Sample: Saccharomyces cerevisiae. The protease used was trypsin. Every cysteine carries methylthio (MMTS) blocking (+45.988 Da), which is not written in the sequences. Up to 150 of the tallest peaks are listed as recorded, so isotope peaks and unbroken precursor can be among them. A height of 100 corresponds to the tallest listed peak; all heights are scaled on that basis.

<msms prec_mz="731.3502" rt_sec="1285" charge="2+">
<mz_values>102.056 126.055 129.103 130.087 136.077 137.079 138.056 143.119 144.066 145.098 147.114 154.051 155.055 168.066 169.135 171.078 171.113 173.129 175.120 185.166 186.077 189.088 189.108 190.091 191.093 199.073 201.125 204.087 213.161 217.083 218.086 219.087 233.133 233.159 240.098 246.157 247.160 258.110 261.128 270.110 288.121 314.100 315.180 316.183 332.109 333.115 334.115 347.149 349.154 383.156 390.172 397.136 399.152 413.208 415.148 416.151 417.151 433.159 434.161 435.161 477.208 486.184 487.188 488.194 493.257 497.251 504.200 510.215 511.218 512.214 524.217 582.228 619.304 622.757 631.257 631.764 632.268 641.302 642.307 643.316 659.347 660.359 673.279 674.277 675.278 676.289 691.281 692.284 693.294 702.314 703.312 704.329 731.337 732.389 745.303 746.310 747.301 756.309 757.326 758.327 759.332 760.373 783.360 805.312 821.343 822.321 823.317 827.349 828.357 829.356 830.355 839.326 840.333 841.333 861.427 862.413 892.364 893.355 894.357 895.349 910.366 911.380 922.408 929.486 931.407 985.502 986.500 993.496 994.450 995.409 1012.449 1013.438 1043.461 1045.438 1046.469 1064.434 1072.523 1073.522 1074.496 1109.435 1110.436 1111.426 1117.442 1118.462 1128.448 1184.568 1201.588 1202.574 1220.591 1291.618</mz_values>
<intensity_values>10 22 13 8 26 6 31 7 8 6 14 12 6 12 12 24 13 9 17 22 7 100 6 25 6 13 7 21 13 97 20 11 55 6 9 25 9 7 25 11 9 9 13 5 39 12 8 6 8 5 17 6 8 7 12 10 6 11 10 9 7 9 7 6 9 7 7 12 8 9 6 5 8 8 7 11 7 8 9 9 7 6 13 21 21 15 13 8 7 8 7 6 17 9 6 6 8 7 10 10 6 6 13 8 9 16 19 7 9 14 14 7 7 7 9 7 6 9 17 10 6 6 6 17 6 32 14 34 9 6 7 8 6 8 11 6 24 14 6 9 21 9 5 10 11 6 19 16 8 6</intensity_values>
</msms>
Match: M(+15.99)IESPQQAEDVAK
Confidence in the match: very high
Modified residues: oxidation on M1 | Elemental formula: C60H100N16O24S | Calculated monoisotopic mass: 1460.6817 Da | Error: +2.8 ppm | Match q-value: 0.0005 | Measured neutral mass: 1460.686 Da | Specificity: one end was not made by the enzyme | Order not shown by the fragments: M1-I2, P5-Q6, A8-A12
Interpreted peaks:
  102.056 imm E
  129.103 y1-H2O
  130.087 y1-NH3
  147.114 y1
  201.125 y2-NH3
  233.133 a2
  261.128 b2
  390.172 b3
  413.208 b4-CH4SO
  477.208 b4
  493.257 y9++
  702.314 b6
  703.312 b6 13C
  760.373 y7
  830.355 b7
  985.502 y9
  986.500 y9 13C
  1012.449 b9-H2O
  1013.438 b9-NH3
  1072.523 y10
  1073.522 y10 13C
  1128.448 b10-NH3
  1184.568 y11-NH3
  1201.588 y11